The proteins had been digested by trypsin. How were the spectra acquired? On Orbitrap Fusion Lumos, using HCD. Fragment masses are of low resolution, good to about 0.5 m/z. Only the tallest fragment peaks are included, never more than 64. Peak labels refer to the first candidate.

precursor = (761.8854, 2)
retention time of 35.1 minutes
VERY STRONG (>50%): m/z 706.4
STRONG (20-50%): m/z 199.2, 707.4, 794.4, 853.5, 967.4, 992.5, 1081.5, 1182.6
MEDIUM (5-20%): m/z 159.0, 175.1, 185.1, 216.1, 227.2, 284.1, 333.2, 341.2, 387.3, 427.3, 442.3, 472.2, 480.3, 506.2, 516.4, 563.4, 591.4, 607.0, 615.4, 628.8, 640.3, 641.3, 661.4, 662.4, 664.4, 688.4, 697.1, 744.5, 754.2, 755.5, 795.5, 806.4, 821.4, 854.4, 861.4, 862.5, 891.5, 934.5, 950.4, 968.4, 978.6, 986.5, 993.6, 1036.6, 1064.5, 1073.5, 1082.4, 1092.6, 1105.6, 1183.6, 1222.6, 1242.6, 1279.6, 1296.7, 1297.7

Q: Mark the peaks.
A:
* 175.1 = y1
* 199.2 = a2
* 227.2 = b2
* 333.2 = y3
* 341.2 = b3
* 427.3 = y7 2+
* 442.3 = b4
* 480.3 = y4
* 688.4 = y6-H2O
* 706.4 = y6
* 707.4 = y6 iso1
* 853.5 = y7
* 854.4 = y7 iso1
* 950.4 = y8-NH3
* 967.4 = y8
* 968.4 = y8 iso1
* 1064.5 = y9-NH3
* 1081.5 = y9
* 1082.4 = y9 iso1
* 1182.6 = y10
* 1183.6 = y10 iso1
* 1279.6 = y11-NH3
* 1296.7 = y11
* 1297.7 = y11 iso1

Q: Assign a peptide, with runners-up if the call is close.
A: LLNTNNFPEFTGR
Match confidence: 0.99